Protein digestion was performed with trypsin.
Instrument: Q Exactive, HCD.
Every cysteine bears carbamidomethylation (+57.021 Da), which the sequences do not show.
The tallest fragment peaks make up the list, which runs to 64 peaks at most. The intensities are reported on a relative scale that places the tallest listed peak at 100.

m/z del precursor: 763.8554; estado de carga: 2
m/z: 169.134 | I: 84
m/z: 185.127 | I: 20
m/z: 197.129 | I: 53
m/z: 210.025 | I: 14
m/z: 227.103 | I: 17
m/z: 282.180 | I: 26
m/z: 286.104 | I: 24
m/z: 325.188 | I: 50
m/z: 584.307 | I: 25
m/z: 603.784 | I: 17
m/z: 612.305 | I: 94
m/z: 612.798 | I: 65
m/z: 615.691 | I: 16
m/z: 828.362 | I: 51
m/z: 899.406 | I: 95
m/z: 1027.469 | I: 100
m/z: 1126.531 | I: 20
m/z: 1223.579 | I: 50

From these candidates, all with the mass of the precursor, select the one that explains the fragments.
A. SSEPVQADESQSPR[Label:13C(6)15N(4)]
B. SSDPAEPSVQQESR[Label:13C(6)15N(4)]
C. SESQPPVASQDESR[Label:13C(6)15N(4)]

A (SSEPVQADESQSPR[Label:13C(6)15N(4)]). Series b and y, matched ions: 9 for A, 1 for B and 3 for C.

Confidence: 0.99
Peak assignments: y1 at 185.127, y2 at 282.180, y5 at 584.307, y7 at 828.362, y8 at 899.406, y9 at 1027.469, y10 at 1126.531, y11 at 1223.579, y11++ at 612.305, y11-NH3++ at 603.784, b3-H2O at 286.104, internal PV-CO at 169.134, internal PV at 197.129, internal EP at 227.103, internal PVQ at 325.188